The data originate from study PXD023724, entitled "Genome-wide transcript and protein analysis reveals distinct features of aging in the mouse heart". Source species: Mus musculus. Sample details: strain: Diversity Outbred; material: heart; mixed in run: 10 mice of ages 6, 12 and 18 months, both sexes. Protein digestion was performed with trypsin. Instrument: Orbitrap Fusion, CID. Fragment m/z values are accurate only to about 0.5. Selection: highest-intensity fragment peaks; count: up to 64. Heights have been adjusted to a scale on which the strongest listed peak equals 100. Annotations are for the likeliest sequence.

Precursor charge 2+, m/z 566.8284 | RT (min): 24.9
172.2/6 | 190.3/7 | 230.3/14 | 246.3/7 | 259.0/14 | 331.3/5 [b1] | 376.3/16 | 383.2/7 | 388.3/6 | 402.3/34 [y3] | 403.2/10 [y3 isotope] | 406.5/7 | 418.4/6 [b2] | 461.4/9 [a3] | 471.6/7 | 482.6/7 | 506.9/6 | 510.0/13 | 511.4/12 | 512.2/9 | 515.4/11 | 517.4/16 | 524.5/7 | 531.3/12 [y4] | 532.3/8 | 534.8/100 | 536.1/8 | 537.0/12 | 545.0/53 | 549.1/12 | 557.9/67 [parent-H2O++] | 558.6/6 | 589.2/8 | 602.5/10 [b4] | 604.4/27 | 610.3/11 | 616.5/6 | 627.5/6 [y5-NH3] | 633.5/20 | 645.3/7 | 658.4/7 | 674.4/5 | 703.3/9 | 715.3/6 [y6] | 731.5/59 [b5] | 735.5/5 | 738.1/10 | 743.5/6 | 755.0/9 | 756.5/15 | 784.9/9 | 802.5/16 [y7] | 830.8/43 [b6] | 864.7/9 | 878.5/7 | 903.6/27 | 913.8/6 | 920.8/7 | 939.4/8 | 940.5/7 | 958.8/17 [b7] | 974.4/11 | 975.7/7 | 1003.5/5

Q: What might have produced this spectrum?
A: [TMT6plex]-TSALEVQR, very likely

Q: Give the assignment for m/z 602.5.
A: That's b4 at m/z 602.5, in other words the first 4 residues (TSAL), charge 1+.

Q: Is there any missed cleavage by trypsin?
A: None were missed.

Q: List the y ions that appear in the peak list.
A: y3, y4, y6 and y7.

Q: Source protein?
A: Myosin light chain kinase family, member 4 (Mylk4, A0A5F8MPR5), residues 149 to 156.